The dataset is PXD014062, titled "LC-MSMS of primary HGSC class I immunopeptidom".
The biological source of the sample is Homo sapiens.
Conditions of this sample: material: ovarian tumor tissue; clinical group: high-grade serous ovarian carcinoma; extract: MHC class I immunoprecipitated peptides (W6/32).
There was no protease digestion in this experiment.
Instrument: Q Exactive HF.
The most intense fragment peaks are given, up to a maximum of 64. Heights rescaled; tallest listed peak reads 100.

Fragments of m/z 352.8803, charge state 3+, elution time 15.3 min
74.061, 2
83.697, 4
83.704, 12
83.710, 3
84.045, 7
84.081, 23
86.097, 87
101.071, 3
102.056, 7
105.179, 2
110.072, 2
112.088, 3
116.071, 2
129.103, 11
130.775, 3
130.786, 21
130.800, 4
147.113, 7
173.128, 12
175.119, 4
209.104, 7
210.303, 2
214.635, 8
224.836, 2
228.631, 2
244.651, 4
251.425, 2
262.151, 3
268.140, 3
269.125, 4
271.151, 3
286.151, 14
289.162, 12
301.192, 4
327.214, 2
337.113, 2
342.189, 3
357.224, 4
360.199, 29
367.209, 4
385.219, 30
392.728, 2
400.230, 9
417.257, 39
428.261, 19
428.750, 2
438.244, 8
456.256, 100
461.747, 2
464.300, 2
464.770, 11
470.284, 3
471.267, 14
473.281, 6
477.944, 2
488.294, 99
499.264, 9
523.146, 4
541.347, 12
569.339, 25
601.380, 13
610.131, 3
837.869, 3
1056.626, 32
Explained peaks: 147.113 = y(1) +K, 74.061 = y(1)^2, 417.257 = y(3) +NR, 488.294 = y(4) +A, 244.651 = y(4)^2, 601.380 = y(5) +L, 301.192 = y(5)^2, 464.300 = y(8)^2 +RVA, 286.151 = b(2) +ER, 385.219 = b(3) +V, 456.256 = b(4) +A, 228.631 = b(4)^2, 569.339 = b(5) +L, 129.103 = y(1)-H2O, 400.230 = y(3)-NH3, 470.284 = y(4)-H2O, 471.267 = y(4)-NH3, 268.140 = b(2)-H2O, 269.125 = b(2)-NH3, 367.209 = b(3)-H2O, 438.244 = b(4)-H2O, 102.056 = a(1), 357.224 = a(3), 428.261 = a(4), 541.347 = a(5), 1056.626 = precursor, 271.151 = internal NR, 327.214 = internal RVA, 342.189 = internal ANR, 84.045 = E-H2O immonium, 84.081 = K-NH3 immonium, 86.097 = L/I immonium, 112.088 = R-NH3 immonium
Proposed sequence: ERVALANRK (confident, 99%)
Mods: none; Molecular formula: C44H81N17O13; Calculated monoisotopic mass: 1055.6200 Da; Intensity explained: 76%; Bond coverage: 7 of 8; Species: Homo sapiens; Observed mass: 1055.619 Da